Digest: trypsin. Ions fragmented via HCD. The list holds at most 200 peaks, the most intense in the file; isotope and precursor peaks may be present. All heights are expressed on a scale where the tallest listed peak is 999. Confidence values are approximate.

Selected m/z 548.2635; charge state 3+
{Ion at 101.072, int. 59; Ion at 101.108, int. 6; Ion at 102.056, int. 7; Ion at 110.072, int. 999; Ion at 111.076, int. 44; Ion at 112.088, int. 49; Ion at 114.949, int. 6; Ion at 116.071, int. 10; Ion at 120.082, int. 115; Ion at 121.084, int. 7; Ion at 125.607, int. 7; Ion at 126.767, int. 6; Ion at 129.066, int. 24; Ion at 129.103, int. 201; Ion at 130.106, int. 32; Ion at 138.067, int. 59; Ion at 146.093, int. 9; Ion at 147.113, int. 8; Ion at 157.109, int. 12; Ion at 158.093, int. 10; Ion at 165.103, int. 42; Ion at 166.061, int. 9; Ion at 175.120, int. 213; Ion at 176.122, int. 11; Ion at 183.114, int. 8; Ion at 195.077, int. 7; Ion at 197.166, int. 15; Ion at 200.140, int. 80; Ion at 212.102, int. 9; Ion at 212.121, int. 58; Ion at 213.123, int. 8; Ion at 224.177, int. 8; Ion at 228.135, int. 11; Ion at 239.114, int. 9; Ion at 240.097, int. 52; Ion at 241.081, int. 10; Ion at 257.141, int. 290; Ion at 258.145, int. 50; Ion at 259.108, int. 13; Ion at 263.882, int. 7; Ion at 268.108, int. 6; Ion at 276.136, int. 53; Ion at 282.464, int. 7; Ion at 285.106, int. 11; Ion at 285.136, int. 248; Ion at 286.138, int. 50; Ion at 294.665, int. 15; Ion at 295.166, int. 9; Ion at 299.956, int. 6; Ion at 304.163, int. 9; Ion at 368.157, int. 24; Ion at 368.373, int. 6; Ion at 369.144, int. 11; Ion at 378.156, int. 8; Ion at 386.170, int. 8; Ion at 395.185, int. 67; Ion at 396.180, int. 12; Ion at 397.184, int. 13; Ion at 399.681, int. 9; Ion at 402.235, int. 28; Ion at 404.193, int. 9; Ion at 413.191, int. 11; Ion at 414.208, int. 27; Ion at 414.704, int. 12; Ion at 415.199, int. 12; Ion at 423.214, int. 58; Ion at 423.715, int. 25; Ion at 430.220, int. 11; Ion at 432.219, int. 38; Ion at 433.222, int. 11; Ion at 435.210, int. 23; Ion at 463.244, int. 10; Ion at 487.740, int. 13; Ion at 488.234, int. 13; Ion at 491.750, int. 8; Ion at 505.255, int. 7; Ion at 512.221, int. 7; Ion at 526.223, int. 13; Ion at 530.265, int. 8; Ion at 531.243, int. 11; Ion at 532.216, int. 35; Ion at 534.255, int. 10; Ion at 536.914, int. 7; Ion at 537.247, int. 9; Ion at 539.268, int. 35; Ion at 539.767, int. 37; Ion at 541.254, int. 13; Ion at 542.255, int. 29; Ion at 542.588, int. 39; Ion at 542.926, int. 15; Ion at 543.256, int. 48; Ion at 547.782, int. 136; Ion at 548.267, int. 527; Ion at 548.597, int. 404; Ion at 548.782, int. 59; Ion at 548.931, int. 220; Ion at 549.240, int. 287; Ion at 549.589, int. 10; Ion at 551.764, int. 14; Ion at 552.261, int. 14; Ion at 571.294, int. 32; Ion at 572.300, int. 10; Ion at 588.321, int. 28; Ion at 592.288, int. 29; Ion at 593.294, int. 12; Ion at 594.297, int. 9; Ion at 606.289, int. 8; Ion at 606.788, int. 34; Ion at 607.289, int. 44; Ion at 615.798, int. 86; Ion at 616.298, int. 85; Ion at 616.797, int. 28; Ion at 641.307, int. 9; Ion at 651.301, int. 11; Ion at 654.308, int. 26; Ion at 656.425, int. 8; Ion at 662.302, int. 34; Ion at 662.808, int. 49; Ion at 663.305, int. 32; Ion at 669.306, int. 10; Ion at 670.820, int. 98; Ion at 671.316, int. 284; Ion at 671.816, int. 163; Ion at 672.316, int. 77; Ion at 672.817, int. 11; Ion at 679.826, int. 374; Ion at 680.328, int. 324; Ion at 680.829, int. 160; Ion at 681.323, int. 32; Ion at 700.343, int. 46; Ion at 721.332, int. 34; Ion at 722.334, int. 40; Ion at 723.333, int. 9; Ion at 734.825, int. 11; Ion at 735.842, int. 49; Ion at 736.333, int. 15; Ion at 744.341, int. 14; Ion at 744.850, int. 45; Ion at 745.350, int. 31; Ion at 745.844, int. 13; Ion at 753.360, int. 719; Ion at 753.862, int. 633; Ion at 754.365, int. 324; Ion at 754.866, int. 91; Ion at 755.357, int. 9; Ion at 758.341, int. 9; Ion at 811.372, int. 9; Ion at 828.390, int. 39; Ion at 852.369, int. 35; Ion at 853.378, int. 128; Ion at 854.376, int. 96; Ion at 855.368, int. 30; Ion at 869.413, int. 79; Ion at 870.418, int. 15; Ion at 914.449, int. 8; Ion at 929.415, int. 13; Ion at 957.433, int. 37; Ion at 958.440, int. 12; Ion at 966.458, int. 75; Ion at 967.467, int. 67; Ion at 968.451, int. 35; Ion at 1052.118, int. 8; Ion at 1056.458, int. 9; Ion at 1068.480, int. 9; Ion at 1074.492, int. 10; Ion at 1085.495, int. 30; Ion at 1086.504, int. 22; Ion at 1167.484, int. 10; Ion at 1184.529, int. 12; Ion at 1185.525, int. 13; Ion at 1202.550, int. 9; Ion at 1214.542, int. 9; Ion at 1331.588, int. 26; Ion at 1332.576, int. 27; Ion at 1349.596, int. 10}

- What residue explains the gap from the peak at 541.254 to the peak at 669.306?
  The gap amounts to 128.052; the matching residue is glutamine (Q) at residue mass 128.059.

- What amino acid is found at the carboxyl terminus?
  R = arginine.

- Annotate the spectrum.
  110.072 [imm H] | 753.360 [y11++] | 753.862 [y11++ isotope] | 548.267 [prec+++] | 548.597 [prec+++ isotope] | 679.826 [y10++] | 680.328 [y10++ isotope] | 754.365 [y11++ 2nd isotope] | 257.141 [a2] | 671.316 [y10-NH3++] | 285.136 [b2] | 548.931 [prec+++ 2nd isotope] | 175.120 [y1] | 671.816 [y10-NH3++ isotope] | 680.829 [y10++ 2nd isotope] | 120.082 [imm F] | 670.820 [y10-H2O++] | 754.866 [y11++ 3rd isotope] | 615.798 [y9++] | 616.298 [y9++ isotope] | 672.316 [y10-NH3++ 2nd isotope] | 395.185 [b3-H2O] | 101.072 [imm Q] | 423.214 [y6++] | 276.136 [int. FQ] | 286.138 [b2 isotope] | 258.145 [a2 isotope] | 112.088 [imm R-NH3] | 543.256 [y8-NH3++] | 700.343 [y5-NH3] | 744.850 [y11-NH3++] | 111.076 [imm H isotope] | 607.289 [y9-NH3++] | 542.588 [prec-NH3+++] | 828.390 [y6-NH3] | 432.219 [y3] | 957.433 [y7-NH3] | 606.788 [y9-H2O++] | 571.294 [y4-NH3] | 745.350 [y11-NH3++ isotope] | 1085.495 [y8-NH3] | 542.255 [prec-H2O+++] | 588.321 [y4] | 616.797 [y9++ 2nd isotope] | 414.208 [y3-H2O] | 423.715 [y6++ isotope] | 368.157 [int. QQE-H2O] | 1086.504 [y8-NH3 isotope] | 294.665 [y4++] | 542.926 [prec-NH3+++ isotope] | 744.341 [y11-H2O++] | 551.764 [y8++] | 552.261 [y8++ isotope] | 541.254 [b4] | 487.740 [y7++] | 958.440 [y7-NH3 isotope] | 415.199 [y3-NH3] | 157.109 [y1-H2O] | 414.704 [y6-NH3++] | 672.817 [y10-NH3++ 3rd isotope] | 433.222 [y3 isotope] | 651.301 [b5-H2O] | 176.122 [y1 isotope] | 734.825 [b11++] | 413.191 [b3] | 669.306 [b5] | 572.300 [y4-NH3 isotope] | 158.093 [y1-NH3] | 404.193 [int. FQQ] | 304.163 [y2] | 399.681 [b6++] | 295.166 [y4++ isotope] | 386.170 [int. QQE] | 606.289 [b9++] | 121.084 [imm F isotope] | 102.056 [imm E]

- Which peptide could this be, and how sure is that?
  HFQQQEQERQER
Match probability: 0.99
Looks chimeric with: KLMEEC(cam)KR [z=2] - 463.244 [y3] | 592.288 [y4] | 721.332 [y5] | 852.369 [y6]